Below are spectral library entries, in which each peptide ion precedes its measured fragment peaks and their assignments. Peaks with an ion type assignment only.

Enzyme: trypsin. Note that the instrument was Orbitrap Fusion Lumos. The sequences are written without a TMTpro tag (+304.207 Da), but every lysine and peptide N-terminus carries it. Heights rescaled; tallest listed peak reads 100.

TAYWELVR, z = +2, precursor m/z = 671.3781
159.092	22	Imm-W
175.119	75	y1
257.161	18	y2-NH3
274.186	11	y2
305.214	17	intact tag
370.244	14	y3-NH3
387.271	64	y3
406.262	26	b1
477.299	24	b2
516.313	11	y4
550.228	10	int. AYWE
612.365	13	a3
640.362	90	b3
662.374	15	parent-H2O^2+
702.390	13	y5
798.444	9	a4
826.437	49	b4
927.484	8	a5
936.489	28	y7
955.483	100	b5
1068.567	38	b6
Certainty: very high, 99%

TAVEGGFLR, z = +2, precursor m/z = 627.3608
120.081	38	Imm-F
175.119	87	y1
271.176	25	y2-NH3
305.214	15	intact tag
406.261	29	b1
477.300	39	b2
548.373	15	a3
549.314	100	y5
576.367	35	b3
677.417	9	a4
705.408	25	b4
777.425	11	y7
819.452	57	b6
848.457	21	y8
938.529	13	a7
966.522	22	b7
Certainty: very high, 99%

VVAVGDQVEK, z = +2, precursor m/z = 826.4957
305.213	25	intact tag
376.287	35	a1
400.180	3	int. VGDQ
404.282	100	b1
451.319	54	y1
475.356	6	a2
503.350	69	b2
546.392	4	a3
562.352	4	y2-H2O
574.387	69	b3
580.361	43	y2
645.459	6	a4
673.455	57	b4
679.429	21	y3
730.476	11	b5
789.479	7	y4-H2O
790.459	13	y4-NH3
807.488	38	y4
817.491	8	parent-H2O^2+
845.504	45	b6
922.515	10	y5
945.571	4	a7
973.561	27	b7
979.535	56	y6
1044.640	3	a8
1072.629	20	b8
1078.604	30	y7
1149.641	40	y8
1201.672	22	b9
1248.708	41	y9
Certainty: very high, 99%